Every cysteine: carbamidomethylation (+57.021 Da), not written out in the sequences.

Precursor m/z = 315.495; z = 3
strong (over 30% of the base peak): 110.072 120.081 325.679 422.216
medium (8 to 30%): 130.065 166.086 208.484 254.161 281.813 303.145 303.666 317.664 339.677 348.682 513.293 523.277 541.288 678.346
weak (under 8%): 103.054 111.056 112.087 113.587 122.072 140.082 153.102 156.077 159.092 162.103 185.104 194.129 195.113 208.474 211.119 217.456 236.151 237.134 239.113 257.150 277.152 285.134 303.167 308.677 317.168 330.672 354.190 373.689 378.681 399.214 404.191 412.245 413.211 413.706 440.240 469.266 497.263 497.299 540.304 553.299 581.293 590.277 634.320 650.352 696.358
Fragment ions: y(1) +F (166.086) | y(2) +H (303.145) | y(3) +T (404.191) | y(4) +W (590.277) | y(5)++ +R (373.689) | y(6)++ +P (422.216) | y(6)+++ (281.813) | b(4) (541.288) | y(2)-H2O (285.134) | y(6)-H2O++ (413.211) | y(6)-NH3++ (413.706) | b(4)-H2O (523.277) | a(4) (513.293) | TH-CO internal (211.119) | TH internal (239.113) | PR internal (254.161) | PRW internal (440.240) | RWTH internal (581.293) | PRWTH internal (678.346) | H immonium (110.072) | R-NH3 immonium (112.087) | F immonium (120.081) | W immonium (159.092)
Sequence: TPRWTHF (prob. 99%)
Mods: none | Molecular formula: C45H61N13O10 | Explained intensity: 58% | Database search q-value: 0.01 | Neutral mass: 943.463 Da

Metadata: Biological source: Macrostomum lignano. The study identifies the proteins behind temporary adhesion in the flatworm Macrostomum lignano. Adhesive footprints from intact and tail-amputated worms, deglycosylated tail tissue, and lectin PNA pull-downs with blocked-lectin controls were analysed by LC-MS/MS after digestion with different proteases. Experimental condition: strain: DV1; material: adhesive footprints. Proteolytic enzyme: chymotrypsin. Instrument: Q Exactive (fragmentation by HCD).